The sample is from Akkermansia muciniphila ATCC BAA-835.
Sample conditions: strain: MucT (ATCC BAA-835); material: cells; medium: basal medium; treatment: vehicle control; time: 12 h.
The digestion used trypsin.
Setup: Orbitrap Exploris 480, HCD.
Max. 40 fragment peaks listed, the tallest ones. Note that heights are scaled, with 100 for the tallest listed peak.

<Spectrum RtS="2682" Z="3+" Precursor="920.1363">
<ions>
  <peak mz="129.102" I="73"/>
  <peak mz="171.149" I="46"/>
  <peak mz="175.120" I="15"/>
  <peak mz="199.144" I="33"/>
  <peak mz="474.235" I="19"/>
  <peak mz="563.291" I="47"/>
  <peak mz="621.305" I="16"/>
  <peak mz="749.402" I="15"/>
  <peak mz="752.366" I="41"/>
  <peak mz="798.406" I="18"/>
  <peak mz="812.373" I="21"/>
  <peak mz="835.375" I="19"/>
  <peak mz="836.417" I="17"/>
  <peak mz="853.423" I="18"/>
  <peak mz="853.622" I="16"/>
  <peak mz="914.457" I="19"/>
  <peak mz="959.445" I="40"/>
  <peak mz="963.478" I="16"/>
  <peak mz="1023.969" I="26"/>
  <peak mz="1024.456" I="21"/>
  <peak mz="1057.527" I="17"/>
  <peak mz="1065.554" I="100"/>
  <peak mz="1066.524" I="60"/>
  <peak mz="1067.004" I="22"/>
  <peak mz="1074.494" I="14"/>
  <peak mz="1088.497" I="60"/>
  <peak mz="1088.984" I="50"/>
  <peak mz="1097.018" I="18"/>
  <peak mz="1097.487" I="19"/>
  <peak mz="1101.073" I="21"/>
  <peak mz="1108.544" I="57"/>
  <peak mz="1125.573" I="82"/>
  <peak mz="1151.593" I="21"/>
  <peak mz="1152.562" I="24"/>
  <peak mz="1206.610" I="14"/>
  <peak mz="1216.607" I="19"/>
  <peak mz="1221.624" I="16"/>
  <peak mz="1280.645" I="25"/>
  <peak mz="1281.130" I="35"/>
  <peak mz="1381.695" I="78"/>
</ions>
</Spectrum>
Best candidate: VVEETAPYAAAFKPNIAYFEAMGLR (highly likely, 90%)
Modified residues: none | Chemical formula: C128H192N30O36S | Theoretical neutral mass: 2757.3836 Da | Matched intensity: 32% | Bonds covered: 7 of 24 | Taxon: Akkermansia muciniphila | Measured neutral mass: 2757.387 Da | Order taken from the database: P7-K13, P14-I16, A17-L24
Labelled peaks: 171.149 [a2]; 175.120 [y1]; 199.144 [b2]; 474.235 [internal PYAAA]; 621.305 [internal PYAAAF]; 914.457 [precursor-NH3^3]; 1057.527 [y9]; 1065.554 [y19^2]; 1101.073 [y20^2]; 1151.593 [y21^2]; 1280.645 [y23^2]; 1381.695 [y12]